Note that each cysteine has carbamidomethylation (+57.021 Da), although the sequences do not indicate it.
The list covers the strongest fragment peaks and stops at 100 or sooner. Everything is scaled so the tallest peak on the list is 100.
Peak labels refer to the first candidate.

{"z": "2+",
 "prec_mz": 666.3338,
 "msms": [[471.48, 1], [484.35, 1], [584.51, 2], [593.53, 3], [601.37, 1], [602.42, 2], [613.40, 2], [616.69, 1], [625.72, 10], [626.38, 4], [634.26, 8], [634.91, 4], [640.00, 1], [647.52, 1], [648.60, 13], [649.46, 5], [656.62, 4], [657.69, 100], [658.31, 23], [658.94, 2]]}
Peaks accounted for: prec-H2O^2+ = 657.69, prec-NH3^2+ = 658.31
ID: QM[+15.9949]DSLKEHLSK, probability 99%
Theoretical neutral mass: 1330.6551 Da | Error: -1.5 ppm | Explained intensity: 65% | Backbone bonds with an ion: 0 of 10 | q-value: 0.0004 | Observed mass: 1330.653 Da | Order not fixed by the main ion series: Q1-K11

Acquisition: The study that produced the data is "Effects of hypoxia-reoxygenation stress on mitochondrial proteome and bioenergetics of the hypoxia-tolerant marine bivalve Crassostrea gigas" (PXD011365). Species: Magallana gigas. Sample details: material: gill mitochondria; extract: phosphoprotein-enriched mitochondrial proteins. Proteins were proteolysed with trypsin. Fragment masses are of low resolution, good to about 0.5 m/z.